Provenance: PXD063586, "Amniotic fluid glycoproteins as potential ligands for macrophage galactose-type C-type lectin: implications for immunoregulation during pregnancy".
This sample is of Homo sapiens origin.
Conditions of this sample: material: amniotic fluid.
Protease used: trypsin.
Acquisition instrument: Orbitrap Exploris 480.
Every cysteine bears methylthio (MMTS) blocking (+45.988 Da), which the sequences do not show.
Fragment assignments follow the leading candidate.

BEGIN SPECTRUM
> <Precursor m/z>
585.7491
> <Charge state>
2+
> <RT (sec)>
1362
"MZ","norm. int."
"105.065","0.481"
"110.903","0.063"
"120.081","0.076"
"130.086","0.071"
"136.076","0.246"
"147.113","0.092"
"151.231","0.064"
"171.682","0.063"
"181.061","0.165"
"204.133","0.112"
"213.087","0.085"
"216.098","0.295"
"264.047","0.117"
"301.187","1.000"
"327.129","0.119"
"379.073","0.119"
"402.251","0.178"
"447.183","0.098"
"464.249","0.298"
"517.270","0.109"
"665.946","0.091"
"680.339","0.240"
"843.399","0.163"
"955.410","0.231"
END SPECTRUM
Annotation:
301.187 → y3
464.249 → y4
216.098 → b2
136.076 → immonium Y
955.410 → y8
379.073 → internal NCD
264.047 → internal NC
204.133 → y2
147.113 → y1
130.086 → y1-NH3
Potential peptides:
  SQNCDIYPGK | near certain, 99%
Mass error: -0.8 ppm
Share of listed intensity explained: 56%
Cleavages seen: 5 of 9
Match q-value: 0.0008
Protein match: Kininogen-1 (KNG1, P01042)
Residues: 245-254
Neutral mass: 1169.484 Da
Termini: one end was not made by the enzyme